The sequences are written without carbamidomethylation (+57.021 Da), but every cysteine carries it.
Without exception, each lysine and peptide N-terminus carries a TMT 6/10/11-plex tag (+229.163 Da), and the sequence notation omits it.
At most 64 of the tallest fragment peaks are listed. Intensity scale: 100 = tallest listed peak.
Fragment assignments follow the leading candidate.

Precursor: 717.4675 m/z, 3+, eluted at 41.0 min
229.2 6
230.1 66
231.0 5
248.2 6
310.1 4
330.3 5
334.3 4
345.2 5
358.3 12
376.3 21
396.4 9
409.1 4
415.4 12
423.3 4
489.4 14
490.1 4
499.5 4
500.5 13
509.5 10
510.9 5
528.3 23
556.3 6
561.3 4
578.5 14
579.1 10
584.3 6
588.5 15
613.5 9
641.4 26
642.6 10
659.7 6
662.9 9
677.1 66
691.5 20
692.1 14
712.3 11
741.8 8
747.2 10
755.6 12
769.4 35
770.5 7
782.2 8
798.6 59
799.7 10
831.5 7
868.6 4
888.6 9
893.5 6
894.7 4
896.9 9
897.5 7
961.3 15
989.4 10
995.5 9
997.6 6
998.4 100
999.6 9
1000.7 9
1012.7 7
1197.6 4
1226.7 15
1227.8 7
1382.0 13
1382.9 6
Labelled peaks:
  330.3 a(1)
  358.3 b(1)
  376.3 y(1)
  415.4 b(2)
  489.4 y(2)
  528.3 b(3)
  578.5 y(6)²⁺
  588.5 y(3)
  613.5 a(4)
  641.4 b(4)
  642.6 b(4) iso1
  677.1 b(8)²⁺
  691.5 y(8)²⁺
  755.6 y(9)²⁺
  769.4 b(5)
  770.5 b(5) iso1
  782.2 b(10)²⁺
  798.6 y(5)
  799.7 y(5) iso1
  831.5 b(11)²⁺
  868.6 y(11)²⁺
  995.5 b(7)
  1382.0 y(8)
  1382.9 y(8) iso1
ID: QGLLQPEKPIVLK - weak; QGILQPEKPIVLK - weak

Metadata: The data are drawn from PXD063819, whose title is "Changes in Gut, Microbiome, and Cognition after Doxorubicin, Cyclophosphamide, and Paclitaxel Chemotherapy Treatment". The sample derives from Mus musculus. Digestion protease: trypsin. The mass spectrometer used for acquisition was Orbitrap Eclipse. Fragments were measured at unit resolution, so match them within 0.5 m/z.